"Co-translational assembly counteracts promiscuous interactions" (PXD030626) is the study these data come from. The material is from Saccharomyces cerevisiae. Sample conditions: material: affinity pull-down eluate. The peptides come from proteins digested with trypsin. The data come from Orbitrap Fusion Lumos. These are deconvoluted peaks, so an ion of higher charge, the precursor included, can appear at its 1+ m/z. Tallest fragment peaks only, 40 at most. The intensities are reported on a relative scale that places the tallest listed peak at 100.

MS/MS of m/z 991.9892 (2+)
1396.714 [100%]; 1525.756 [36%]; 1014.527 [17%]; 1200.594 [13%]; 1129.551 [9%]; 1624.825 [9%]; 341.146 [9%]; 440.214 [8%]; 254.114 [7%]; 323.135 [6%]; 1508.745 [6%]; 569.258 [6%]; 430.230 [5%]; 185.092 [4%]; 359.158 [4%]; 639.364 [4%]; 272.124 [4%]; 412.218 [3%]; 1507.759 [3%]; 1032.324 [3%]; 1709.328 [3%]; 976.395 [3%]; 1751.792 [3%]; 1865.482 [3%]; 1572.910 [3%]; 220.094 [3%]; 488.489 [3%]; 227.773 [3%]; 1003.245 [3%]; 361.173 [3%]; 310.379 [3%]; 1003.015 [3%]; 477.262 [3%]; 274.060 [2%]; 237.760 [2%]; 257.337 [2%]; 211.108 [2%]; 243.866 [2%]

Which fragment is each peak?
639.364 is y(5), 1014.527 is y(8), 1129.551 is y(9), 1200.594 is y(10), 1396.714 is y(12), 1525.756 is y(13), 1624.825 is y(14), 185.092 is b(2), 272.124 is b(3), 359.158 is b(4), 1507.759 is y(13)-H2O, 254.114 is b(3)-H2O, 341.146 is b(4)-H2O, 440.214 is b(5)-H2O, 569.258 is b(6)-H2O

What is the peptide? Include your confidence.
SPSSVEPVADMLMGLFFR, 0.99

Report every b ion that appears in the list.
b2, b3 and b4.

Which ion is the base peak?
The signal at m/z 1396.714 corresponds to y(12), namely the last 12 residues (PVADMLMGLFFR), charge 1+.

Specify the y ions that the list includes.
y5, y8, y9, y10, y12, y13 and y14.

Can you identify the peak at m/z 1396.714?
The ion at m/z 1396.714 is y(12), corresponding to the last 12 residues (PVADMLMGLFFR), charge 1+.